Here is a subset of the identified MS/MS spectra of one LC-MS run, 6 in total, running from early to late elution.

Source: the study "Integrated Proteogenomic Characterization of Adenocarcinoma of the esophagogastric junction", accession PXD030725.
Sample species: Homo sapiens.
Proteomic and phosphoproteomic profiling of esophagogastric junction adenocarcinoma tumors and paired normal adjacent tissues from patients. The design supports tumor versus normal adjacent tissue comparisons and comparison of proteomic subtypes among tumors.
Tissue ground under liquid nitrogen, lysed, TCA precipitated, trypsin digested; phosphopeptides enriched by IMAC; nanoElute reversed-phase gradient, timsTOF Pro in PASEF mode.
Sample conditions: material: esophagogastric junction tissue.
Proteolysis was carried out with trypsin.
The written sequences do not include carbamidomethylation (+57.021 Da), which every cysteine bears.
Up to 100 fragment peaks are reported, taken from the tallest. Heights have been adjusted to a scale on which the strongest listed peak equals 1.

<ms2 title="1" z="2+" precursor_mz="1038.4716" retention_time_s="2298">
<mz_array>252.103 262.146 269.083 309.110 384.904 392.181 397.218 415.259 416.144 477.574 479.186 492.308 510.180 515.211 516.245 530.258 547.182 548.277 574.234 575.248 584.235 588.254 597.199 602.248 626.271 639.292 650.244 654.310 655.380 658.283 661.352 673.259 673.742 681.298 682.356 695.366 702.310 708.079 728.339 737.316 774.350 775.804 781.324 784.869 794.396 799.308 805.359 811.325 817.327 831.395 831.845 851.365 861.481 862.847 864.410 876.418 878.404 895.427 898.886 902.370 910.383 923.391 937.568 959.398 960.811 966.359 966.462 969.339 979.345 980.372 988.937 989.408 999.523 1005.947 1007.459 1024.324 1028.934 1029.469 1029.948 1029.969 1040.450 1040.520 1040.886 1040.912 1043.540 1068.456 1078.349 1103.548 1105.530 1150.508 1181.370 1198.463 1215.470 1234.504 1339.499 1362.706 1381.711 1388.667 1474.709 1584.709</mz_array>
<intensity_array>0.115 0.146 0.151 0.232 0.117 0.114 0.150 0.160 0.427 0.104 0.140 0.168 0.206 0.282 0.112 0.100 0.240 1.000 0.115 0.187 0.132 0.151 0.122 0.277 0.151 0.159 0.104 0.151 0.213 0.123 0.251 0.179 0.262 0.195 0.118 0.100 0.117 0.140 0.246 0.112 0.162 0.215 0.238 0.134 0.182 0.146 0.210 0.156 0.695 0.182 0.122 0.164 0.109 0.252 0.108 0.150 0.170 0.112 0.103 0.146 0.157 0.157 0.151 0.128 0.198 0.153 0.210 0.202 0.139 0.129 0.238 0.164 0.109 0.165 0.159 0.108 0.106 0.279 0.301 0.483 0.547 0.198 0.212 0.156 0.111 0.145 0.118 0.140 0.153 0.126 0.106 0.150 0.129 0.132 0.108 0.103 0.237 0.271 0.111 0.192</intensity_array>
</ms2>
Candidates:
#1 DGGGEVSSQGPEDSLLGTQSR (0.99)
Marked peaks: y2 262.146 | b4-18 269.083 | b5 416.144 | b6 515.211 | y5-18 530.258 | y5 548.277 | b7-18 584.235 | b7 602.248 | y6 661.352 | b9-18 799.308 | b9 817.327 | y8 861.481 | y17^2+ 895.427 | precursor-18^2+ 1029.469 | precursor-17^2+ 1029.969 | y10 1105.530 | b13-17 1198.463 | b13 1215.470 | y14 1474.709

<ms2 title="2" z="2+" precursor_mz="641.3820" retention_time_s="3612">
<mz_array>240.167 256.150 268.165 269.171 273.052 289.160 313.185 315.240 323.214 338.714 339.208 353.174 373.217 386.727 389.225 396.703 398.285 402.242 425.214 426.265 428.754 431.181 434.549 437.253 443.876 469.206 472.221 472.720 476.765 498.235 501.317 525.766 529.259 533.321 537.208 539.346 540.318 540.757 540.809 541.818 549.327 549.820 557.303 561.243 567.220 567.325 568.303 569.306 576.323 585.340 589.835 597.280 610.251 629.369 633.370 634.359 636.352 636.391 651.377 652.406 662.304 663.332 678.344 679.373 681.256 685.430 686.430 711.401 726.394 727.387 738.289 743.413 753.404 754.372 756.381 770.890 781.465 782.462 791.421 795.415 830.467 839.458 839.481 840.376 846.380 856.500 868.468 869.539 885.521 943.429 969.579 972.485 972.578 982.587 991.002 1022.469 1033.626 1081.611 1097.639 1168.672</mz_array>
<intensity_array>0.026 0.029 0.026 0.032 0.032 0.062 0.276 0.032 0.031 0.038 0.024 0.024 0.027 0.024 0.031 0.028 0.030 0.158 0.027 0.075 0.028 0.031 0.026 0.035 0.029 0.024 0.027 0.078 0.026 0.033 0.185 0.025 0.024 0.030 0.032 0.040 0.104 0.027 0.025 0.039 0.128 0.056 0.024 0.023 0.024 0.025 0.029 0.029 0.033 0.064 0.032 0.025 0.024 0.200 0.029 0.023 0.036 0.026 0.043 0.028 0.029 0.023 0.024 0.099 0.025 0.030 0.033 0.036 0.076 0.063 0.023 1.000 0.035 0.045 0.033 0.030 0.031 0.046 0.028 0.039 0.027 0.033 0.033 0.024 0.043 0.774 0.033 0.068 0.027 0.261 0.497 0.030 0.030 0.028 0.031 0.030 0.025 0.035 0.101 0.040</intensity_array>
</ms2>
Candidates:
#1 LAQLLNQVLNR (0.99)
Marked peaks: y2 289.160 | b3 313.185 | y3 402.242 | b4 426.265 | y7^2+ 428.754 | y4 501.317 | b5 539.346 | y9-17^2+ 540.809 | y9^2+ 549.327 | y10-17^2+ 576.323 | y5 629.369 | y6-17 726.394 | y6 743.413 | b7 781.465 | y7-17 839.481 | y7 856.500 | y8 969.579 | y9 1097.639 | y10 1168.672

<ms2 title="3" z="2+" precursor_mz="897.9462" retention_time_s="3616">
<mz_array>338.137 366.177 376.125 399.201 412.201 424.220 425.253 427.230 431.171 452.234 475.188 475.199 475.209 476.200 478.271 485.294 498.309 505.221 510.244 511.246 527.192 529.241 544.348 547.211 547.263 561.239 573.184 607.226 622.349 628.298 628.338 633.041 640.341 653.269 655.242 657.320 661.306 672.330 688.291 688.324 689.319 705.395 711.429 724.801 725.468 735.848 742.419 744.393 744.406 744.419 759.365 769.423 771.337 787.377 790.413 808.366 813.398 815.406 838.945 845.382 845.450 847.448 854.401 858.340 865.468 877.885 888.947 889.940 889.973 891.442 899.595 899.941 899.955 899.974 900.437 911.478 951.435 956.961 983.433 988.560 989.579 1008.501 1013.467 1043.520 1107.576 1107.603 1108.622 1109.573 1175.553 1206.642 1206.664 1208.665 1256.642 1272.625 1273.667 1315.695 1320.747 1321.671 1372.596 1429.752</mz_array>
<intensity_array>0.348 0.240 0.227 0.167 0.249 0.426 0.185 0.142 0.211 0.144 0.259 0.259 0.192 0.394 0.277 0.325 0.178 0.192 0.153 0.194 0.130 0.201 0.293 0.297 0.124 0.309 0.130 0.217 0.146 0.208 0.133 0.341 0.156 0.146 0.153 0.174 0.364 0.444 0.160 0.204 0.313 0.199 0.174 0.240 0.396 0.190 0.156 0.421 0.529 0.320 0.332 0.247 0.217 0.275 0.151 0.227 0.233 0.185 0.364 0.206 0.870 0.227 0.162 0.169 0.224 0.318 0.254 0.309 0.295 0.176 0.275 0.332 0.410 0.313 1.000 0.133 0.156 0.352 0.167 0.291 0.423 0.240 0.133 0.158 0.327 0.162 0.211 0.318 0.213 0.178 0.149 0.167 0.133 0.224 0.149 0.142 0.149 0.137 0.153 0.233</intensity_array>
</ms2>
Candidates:
#1 M[Oxidation]NNVNVVYTPWSNLK (0.90)
Marked peaks: b3 376.125 | b4 475.199 | y6 744.406 | b7 787.377 | y7 845.450 | precursor-18^2+ 888.947 | y8 1008.501 | y9 1107.576 | y10 1206.642

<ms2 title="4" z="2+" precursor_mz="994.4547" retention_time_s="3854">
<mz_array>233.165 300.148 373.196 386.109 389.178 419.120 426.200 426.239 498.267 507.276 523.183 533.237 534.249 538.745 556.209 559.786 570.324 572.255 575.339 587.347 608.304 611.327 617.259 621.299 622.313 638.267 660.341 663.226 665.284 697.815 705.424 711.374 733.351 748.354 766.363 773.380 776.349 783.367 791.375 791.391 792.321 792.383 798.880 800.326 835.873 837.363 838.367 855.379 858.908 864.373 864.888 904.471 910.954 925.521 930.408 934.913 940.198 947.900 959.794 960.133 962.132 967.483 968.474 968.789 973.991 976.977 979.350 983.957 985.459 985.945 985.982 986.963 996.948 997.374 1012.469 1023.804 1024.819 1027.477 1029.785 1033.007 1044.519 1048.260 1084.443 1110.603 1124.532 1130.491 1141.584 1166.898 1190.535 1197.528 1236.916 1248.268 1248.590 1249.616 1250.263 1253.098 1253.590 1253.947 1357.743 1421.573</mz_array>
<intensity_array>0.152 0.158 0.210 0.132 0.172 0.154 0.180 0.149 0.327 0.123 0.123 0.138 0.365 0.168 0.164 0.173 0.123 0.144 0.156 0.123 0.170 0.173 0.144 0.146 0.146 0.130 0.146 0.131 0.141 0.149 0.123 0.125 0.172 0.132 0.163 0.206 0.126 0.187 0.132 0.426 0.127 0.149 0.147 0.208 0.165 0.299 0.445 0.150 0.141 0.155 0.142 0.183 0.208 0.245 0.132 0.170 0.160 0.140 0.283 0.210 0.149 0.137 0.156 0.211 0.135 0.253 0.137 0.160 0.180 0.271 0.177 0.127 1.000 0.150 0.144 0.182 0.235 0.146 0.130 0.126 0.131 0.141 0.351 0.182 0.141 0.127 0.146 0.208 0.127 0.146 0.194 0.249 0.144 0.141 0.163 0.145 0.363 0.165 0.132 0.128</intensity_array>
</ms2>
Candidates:
#1 FLADSSGLLSCSEDMSIR (0.90)
Marked peaks: a2 233.165 | b5 534.249 | b6 621.299 | b8-18 773.380 | b8 791.391 | y7 837.363 | y16-18^2+ 855.379 | y16^2+ 864.373 | b9 904.471 | precursor-18^2+ 985.459 | precursor-17^2+ 985.945 | y9 1084.443 | y10 1197.528

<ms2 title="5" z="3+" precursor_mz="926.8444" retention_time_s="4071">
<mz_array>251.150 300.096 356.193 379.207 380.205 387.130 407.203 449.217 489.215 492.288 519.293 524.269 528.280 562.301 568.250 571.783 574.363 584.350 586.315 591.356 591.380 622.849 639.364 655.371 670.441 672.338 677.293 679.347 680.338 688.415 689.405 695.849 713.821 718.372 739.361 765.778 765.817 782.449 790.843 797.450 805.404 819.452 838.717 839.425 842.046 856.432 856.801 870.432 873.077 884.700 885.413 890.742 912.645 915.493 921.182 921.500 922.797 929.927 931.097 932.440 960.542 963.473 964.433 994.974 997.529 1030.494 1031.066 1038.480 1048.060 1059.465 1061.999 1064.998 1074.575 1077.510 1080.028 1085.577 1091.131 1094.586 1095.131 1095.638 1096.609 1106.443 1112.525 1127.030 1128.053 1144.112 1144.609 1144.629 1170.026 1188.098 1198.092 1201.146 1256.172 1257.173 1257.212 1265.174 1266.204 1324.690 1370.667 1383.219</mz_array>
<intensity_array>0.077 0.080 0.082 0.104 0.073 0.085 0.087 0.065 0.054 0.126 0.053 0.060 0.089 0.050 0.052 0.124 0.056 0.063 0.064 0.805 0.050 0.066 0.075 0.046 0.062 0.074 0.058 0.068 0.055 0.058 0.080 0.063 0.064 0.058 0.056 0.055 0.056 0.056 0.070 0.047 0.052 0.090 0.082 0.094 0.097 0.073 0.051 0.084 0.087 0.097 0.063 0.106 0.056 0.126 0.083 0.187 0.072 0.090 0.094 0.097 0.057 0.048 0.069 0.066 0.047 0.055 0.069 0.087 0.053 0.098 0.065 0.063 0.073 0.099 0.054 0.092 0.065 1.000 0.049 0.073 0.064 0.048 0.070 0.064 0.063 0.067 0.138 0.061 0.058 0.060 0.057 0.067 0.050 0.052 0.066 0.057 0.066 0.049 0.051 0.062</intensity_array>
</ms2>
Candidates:
#1 LHQLVPPQTDVLLHIDVAAAQTGVSR (0.90)
Marked peaks: b2 251.150 | b3 379.207 | b4 492.288 | y5 519.293 | b5 591.356 | b6 688.415 | y7 718.372 | precursor-17^3+ 921.182 | y19^2+ 997.529 | b19^2+ 1031.066 | y11 1074.575 | y21-18^2+ 1085.577 | y21^2+ 1094.586 | y22^2+ 1144.112 | y22^2+ M+1 1144.609 | b23-17^2+ 1201.146 | y24-17^2+ 1256.172 | y13 1324.690

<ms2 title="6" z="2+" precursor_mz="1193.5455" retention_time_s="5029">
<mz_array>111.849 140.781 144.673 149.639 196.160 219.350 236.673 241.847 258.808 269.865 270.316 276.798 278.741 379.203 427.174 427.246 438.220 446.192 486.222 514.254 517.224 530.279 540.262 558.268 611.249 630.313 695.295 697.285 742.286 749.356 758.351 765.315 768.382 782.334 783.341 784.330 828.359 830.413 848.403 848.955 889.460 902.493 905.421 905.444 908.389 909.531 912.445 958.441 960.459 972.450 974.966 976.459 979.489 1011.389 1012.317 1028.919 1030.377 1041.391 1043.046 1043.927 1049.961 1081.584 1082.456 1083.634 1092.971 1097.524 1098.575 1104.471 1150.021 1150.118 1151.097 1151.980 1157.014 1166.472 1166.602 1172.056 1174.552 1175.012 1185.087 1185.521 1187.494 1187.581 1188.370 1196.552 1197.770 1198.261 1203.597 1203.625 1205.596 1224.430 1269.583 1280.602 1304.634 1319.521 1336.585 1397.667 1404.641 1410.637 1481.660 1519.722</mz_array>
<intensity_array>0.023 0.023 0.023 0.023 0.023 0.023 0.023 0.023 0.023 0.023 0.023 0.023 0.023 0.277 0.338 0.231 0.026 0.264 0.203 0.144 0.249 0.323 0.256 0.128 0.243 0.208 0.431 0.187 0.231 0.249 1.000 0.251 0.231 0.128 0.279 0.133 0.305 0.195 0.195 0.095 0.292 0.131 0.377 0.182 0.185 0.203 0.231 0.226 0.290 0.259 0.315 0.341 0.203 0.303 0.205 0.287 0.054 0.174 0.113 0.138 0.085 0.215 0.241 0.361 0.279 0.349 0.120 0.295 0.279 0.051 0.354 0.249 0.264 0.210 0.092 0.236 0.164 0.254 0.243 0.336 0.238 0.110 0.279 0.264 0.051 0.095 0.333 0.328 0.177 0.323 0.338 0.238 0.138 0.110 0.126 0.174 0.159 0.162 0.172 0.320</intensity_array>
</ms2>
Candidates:
#1 SEDLIAEFAQVTNWSSCCLR (0.90)
Marked peaks: b4-18 427.174 | a5 530.279 | b5-18 540.262 | b5 558.268 | y5 695.295 | b7 758.351 | y6-17 765.315 | y6 782.334 | b8 905.421 | b9-18 958.441 | b9 976.459 | y8 1082.456 | y19^2+ 1150.021 | y9-17 1166.472 | b11 1203.597 | b12 1304.634 | y11 1410.637 | y12 1481.660